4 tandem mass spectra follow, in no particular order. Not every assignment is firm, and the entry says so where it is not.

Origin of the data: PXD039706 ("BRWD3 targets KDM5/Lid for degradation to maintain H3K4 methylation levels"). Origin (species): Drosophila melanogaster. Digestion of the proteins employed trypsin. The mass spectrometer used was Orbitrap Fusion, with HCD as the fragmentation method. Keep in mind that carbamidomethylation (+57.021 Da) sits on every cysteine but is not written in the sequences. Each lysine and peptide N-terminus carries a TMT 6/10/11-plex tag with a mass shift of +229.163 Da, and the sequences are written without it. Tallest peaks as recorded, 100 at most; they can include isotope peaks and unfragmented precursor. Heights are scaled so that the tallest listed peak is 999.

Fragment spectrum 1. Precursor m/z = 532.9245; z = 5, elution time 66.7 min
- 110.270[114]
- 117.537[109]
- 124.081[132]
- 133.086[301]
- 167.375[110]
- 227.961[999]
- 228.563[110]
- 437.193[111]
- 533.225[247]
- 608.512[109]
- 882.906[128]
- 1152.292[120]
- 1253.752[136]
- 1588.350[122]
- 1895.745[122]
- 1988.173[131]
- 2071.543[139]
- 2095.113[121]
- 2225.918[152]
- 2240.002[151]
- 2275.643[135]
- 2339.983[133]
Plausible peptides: no peptide assigned

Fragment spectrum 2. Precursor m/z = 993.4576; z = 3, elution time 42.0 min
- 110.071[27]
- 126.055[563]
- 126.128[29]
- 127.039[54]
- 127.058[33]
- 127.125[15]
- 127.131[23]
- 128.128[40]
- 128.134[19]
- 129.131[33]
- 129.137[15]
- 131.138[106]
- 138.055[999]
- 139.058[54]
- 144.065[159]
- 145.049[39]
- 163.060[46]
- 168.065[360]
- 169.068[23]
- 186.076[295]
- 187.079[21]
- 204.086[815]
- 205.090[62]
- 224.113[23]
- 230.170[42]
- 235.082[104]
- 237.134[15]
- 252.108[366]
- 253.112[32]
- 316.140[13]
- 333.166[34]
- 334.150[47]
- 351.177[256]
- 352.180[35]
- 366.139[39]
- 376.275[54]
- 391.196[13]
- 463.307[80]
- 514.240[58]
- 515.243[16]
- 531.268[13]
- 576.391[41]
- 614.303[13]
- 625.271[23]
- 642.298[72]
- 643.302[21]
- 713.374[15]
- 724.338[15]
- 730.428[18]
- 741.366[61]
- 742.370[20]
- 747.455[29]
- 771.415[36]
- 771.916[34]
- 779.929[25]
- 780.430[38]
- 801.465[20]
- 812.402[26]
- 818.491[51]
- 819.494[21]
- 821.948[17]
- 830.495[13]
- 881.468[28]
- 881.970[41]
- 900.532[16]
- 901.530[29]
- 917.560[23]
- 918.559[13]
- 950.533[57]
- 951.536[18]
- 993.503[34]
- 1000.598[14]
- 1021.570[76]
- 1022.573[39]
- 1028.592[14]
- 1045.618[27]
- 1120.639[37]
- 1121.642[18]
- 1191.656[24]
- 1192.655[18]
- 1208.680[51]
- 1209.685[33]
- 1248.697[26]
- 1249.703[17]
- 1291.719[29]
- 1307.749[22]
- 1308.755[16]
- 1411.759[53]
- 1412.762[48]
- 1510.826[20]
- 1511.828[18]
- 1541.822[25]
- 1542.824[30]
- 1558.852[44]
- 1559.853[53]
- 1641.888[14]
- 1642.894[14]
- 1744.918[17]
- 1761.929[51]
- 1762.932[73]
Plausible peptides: no confident match

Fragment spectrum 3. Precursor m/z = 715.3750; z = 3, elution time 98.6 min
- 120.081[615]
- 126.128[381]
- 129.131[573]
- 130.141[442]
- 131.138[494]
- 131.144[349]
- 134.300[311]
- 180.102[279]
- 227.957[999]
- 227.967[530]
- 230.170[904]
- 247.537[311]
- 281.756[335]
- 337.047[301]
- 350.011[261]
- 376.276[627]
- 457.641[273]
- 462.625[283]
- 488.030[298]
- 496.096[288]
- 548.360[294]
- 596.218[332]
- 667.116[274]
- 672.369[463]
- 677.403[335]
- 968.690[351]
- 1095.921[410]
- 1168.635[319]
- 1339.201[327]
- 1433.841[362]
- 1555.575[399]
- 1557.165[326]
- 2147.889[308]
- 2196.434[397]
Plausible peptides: no reliable match

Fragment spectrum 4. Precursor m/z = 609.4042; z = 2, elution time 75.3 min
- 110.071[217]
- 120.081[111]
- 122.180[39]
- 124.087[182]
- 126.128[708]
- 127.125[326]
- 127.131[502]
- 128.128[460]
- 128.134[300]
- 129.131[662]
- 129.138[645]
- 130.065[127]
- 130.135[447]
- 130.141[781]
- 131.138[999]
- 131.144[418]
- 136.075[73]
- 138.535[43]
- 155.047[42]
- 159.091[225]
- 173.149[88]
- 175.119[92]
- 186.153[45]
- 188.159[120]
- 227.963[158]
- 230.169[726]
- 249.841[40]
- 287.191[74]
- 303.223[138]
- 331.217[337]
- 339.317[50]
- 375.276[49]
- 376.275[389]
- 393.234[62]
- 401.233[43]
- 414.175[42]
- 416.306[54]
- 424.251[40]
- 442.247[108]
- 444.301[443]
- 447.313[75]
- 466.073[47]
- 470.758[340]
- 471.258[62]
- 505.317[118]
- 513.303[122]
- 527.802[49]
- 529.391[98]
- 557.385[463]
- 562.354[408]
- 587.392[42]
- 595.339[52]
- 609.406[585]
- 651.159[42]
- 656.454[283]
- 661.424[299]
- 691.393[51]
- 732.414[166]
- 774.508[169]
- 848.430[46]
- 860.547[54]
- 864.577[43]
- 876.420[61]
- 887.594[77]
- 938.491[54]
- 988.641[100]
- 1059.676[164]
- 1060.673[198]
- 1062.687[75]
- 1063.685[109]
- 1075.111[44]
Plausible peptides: unknown